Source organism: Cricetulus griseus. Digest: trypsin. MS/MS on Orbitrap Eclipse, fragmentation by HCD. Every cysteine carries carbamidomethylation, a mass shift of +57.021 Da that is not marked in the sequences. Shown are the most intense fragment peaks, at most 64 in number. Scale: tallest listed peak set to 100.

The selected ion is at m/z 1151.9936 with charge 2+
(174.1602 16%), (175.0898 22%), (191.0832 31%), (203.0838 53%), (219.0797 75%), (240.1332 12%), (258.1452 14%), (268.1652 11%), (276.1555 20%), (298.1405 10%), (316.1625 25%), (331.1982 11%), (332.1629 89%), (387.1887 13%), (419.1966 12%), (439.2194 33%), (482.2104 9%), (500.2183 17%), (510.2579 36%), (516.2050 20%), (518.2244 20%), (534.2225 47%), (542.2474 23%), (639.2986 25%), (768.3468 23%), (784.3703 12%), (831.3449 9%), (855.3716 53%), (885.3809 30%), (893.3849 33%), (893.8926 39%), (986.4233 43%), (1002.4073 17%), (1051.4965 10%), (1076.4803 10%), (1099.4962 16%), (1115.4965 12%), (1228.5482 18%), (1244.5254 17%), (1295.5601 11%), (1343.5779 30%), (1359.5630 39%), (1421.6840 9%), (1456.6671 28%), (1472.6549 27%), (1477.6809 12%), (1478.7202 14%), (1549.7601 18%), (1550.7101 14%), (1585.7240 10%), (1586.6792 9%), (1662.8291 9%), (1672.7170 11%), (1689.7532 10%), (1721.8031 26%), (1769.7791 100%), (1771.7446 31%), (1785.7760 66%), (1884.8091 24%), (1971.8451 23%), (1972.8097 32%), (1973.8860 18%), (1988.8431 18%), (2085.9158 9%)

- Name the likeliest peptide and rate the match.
  #1 M[Oxidation]ALSDPSELDELMSEEAYEK	99%

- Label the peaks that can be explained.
  1769.7791 y15 | 332.1629 b3 | 219.0797 b2 | 855.3716 y7 | 534.2225 b5 | 986.4233 y8 | 510.2579 y4 | 439.2194 y3 | 191.0832 a2 | 885.3809 y15^2+ | 1343.5779 y11 | 1456.6671 y12 | 639.2986 y5 | 1884.8091 y16 | 542.2474 internal PSELD | 1971.8451 y17 | 768.3468 y6 | 516.2050 b5-18 | 276.1555 y2 | 1228.5482 y10 | 1099.4962 y9 | 258.1452 y2-18 | 387.1887 internal ALSD | 419.1966 b4 | 268.1652 b3-64 | 1672.7170 y14 | 1585.7240 y13

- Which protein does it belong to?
  Glycine cleavage system H protein (Gcsh, G3I0A8), residues 144 to 163 (shared; other genes: 2).

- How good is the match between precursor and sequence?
  The m/z calculates to 1152.0007, so the error is -6.2 ppm.

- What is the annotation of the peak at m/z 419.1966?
  The identity of the m/z 419.1966 peak is b4: the first 4 residues (MALS), charge 1+.